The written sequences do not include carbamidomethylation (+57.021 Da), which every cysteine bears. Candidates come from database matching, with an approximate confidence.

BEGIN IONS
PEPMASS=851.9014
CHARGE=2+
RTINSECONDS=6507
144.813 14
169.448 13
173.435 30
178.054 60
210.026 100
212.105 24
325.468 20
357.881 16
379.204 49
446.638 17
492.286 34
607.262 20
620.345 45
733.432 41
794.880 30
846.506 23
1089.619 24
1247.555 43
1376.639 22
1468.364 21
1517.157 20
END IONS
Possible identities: {"NPDGDDDQLIQITMK": 0.99}
Mods: none
Bonds covered: 8 of 14
Source protein: Microsomal triglyceride transfer protein large subunit (MTTP, P55157)
Organism: Homo sapiens
Neutral mass: 1701.788 Da
Order not shown by the fragments: D3-D6, D7-Q8, T13-K15
Peak labels: 379.204 y3, 492.286 y4, 620.345 y5, 733.432 y6, 846.506 y7, 1089.619 y9, 794.880 y14++, 212.105 b2

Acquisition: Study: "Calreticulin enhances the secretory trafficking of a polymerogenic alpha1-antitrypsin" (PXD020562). Sample species: Homo sapiens. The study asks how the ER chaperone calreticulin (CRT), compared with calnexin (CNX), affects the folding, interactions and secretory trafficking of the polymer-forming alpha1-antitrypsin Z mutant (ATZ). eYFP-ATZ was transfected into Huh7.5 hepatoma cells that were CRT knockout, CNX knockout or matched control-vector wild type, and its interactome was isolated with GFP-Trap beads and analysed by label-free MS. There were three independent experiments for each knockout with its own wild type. Recorded for this sample: strain: Huh7.5; material: hepatoma cells; treatment: transfected with eYFP-ATZ; extract: GFP-Trap pull-down of eYFP-ATZ. Protein digestion was performed with trypsin. Fragmentation method: HCD.